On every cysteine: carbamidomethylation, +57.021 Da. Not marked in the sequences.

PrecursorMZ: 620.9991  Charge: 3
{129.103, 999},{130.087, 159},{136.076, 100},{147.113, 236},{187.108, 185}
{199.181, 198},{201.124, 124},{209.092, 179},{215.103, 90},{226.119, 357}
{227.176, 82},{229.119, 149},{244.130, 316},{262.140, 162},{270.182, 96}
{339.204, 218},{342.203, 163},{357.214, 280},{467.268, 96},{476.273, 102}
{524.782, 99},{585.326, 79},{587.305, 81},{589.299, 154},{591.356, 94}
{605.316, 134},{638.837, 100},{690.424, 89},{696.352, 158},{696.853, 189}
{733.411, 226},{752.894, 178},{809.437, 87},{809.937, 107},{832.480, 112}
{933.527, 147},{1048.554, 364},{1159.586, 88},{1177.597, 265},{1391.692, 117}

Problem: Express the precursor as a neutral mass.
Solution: Computed: 1859.975 Da. Method: (m/z − 1.00728) × 3.

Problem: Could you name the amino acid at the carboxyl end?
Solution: Lysine [K].

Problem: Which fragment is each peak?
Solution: 147.11 [y1], 262.14 [y2], 476.27 [y4], 605.32 [y5], 733.41 [y6], 832.48 [y7], 933.53 [y8], 467.27 [y8²⁺], 1048.55 [y9], 524.78 [y9²⁺], 1177.60 [y10], 589.30 [y10²⁺], 638.84 [y11²⁺], 1391.69 [y12], 696.35 [y12²⁺], 752.89 [y13²⁺], 809.44 [y14²⁺], 244.13 [b2], 357.21 [b3], 585.33 [b5], 129.10 [y1-H2O], 130.09 [y1-NH3], 587.31 [y5-H2O], 1159.59 [y10-H2O], 226.12 [b2-H2O], 339.20 [b3-H2O], 187.11 [int(DV-CO)], 199.18 [int(LI-CO)], 201.12 [int(TV)], 215.10 [int(DV)], 227.18 [int(LI)], 229.12 [int(ID)], 342.20 [int(LID)], 696.85 [y12²⁺ iso1], 809.94 [y14²⁺ iso1]

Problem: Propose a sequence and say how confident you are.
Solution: DKLIDVEN(+0.98)TVKETLDK (confidence 99%)